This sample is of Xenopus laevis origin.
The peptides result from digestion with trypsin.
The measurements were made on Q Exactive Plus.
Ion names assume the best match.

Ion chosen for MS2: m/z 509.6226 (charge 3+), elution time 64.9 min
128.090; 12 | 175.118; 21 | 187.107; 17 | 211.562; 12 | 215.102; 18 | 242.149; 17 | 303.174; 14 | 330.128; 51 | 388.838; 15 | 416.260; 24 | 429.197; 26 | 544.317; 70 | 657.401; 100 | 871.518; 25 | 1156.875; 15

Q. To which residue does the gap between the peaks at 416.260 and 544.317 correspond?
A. gap=128.057; residue=glutamine (Q); residue mass=128.059

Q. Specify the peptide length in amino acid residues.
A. Number of residues: 13.

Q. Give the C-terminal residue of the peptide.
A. R, arginine.

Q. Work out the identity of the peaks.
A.
* 175.12 = y1 +R
* 303.17 = y2 +Q
* 416.26 = y3 +L
* 544.32 = y4 +Q
* 657.40 = y5 +L
* 215.10 = b2 +VD
* 330.13 = b3 +D
* 429.20 = b4 +V
* 187.11 = a2
* 242.15 = internal LQ

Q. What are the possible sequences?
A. VDDVVQTLLQLQR, 99%

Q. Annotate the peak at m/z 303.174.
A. The ion y2 gives the peak at m/z 303.174; it corresponds to the last 2 residues (QR), charge 1+.

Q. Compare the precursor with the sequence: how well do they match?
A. Taking 509.6227 as the calculated m/z, the error equals -0.3 ppm.

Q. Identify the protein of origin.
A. Protein FAN isoform X1 (nsmaf.L, A0A1L8FZ18), residues 140 to 152.

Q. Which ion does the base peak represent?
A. The m/z 657.401 peak is y5, meaning the last 5 residues (LQLQR), charge 1+.